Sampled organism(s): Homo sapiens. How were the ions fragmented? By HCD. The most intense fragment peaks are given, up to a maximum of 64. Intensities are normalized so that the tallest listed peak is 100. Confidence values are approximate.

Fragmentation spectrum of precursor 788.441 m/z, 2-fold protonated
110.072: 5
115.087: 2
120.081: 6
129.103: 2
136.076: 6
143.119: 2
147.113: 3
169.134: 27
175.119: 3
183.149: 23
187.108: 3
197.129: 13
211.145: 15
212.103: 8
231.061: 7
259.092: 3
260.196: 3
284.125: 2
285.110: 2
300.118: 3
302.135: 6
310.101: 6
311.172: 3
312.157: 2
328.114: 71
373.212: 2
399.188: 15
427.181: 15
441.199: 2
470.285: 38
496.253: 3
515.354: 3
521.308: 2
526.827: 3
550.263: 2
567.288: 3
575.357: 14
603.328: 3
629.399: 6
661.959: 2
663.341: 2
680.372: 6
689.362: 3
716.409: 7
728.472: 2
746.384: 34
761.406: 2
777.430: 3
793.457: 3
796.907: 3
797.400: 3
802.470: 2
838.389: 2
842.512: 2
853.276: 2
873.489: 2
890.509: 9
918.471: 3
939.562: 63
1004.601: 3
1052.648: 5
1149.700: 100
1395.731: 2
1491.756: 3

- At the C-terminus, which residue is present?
  Lysine, K.

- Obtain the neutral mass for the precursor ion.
  1574.867 Da, i.e. (m/z − 1.00728) × 2.

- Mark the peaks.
  1149.700 is y11, 328.114 is b3, 939.562 is y9, 470.285 is y9++, 169.134 is int. PV-CO, 183.149 is int. PL-CO, 427.181 is b4, 399.188 is a4, 211.145 is int. PL, 575.357 is y11++, 197.129 is int. PV, 212.103 is int. PN, 231.061 is b2, 629.399 is y6, 310.101 is b3-H2O, 1052.648 is y10, 300.118 is a3, 147.113 is y1, 260.196 is y2, 311.172 is int. PNV, 567.288 is int. PNVNAA, 526.827 is y10++, 496.253 is int. PNVNA, 515.354 is y5, 521.308 is int. PLPNV, 842.512 is y8, 129.103 is y1-H2O, 312.157 is int. DPV, 728.472 is y7

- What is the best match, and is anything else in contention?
  DDPVPLPNVNAAILK (very high)